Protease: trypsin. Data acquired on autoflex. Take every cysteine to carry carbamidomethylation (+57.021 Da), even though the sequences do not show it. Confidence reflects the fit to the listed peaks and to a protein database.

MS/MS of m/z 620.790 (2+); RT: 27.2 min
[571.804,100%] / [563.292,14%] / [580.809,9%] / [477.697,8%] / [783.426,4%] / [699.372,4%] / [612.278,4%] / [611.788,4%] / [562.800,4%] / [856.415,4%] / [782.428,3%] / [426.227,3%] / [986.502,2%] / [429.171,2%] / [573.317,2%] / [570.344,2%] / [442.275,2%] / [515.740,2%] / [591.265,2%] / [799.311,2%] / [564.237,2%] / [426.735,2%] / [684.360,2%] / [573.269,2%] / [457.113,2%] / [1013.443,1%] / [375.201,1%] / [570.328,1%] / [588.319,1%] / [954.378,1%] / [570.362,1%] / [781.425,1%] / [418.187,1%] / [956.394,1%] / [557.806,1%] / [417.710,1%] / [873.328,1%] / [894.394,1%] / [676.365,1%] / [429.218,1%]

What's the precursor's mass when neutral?
Mass (neutral) 1239.565 Da, computed as (m/z − 1.00728) × 2.

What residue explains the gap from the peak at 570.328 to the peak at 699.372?
The distance between the peaks is 129.044, which fits the residue mass of glutamate (E), 129.043.

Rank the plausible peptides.
RAFS[Phospho]EQGPLR (prob. 99%)

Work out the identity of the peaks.
571.804 p-H3PO4++
699.372 y6
612.278 p-NH3++
611.788 p-H2O++
986.502 y9-H3PO4
442.275 y4
799.311 b6
573.269 b5-H3PO4
1013.443 y8
570.328 y5